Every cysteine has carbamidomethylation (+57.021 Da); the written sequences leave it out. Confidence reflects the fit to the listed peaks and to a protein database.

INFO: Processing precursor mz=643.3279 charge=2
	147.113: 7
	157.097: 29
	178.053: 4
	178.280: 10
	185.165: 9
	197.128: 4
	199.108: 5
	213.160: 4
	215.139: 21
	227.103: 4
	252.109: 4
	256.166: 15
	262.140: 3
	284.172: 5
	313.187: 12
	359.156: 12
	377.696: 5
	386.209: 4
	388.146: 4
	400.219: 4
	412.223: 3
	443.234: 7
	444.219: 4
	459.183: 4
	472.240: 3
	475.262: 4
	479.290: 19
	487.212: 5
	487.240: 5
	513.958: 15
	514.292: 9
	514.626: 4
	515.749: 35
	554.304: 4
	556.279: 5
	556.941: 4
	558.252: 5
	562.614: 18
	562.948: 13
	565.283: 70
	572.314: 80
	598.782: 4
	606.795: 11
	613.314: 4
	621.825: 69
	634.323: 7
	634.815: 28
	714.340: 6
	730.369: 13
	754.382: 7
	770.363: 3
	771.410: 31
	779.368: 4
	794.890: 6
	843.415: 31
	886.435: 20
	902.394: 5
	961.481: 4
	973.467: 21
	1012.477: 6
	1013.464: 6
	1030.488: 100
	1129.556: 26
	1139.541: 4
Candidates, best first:
* [Carbamyl]-LVGSDQAPGRDK (75%)
* another sequence or form (25%)
Precursor neutral mass: 1284.641 Da
Peak labels: y10+ at 1030.488, y5+ at 572.314, y11++ at 565.283, y10++ at 515.749, y7+ at 771.410, b1+ at 157.097, parent-NH3++ at 634.815, y11+ at 1129.556, y9+ at 973.467, y8+ at 886.435, b2+ at 256.166, internal-VGSD at 359.156, b3+ at 313.187, y1+ at 147.113, parent-H2O++ at 634.323, y7-NH3+ at 754.382, y10-H2O+ at 1012.477, b7+ at 714.340, y10-NH3+ at 1013.464, y9++ at 487.240, y7-NH3++ at 377.696, y11-H2O++ at 556.279, b4+ at 400.219, y7++ at 386.209, y4+ at 475.262, y5-H2O+ at 554.304, internal-GSDQ at 388.146, b11+ at 1139.541, y2+ at 262.140

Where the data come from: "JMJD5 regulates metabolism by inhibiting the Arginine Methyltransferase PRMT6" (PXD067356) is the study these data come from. Organisms in this study: Homo sapiens and Mus musculus. Sample conditions: genotype: JMJD5 catalytically dead mutant. Proteolysis was carried out with trypsin. Spectra were acquired by HCD fragmentation; the instrument was Orbitrap Fusion Lumos.